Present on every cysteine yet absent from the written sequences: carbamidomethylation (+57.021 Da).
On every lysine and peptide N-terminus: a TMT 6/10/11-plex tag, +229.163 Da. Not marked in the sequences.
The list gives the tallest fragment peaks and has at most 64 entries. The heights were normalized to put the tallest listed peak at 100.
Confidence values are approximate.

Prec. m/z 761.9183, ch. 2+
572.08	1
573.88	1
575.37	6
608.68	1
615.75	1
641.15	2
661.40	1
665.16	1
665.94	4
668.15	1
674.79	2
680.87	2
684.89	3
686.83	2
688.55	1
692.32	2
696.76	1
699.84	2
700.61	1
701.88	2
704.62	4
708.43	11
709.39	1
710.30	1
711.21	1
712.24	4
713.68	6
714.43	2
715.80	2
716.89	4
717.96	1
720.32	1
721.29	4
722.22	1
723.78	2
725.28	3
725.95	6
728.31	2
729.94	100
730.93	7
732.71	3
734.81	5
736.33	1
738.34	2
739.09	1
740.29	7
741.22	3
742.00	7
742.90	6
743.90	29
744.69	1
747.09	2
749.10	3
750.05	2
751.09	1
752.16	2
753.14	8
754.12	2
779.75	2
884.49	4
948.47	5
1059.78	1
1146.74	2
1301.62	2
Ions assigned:
mz,ion
575.37,y3
948.47,b6
Candidate: M[Oxidation]SLQQDQAK, probability 0.90
Modified residues: oxidation on M1
Formula: C58[13C]8H113N15[15N]2O21S
Precursor mass error: -0.4 ppm
Explained intensity: 4%
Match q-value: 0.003
From protein: E3 ubiquitin-protein ligase MYCBP2 (MYCBP2, O75592)
Residues: 2318-2326
Organism: Homo sapiens

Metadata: The sample analysed here came from Homo sapiens. The sample: fraction: 18. Cleaved with trypsin. Data were collected with CID fragmentation on Orbitrap Fusion Lumos. Low-resolution MS/MS; allow 0.5 m/z on fragment masses.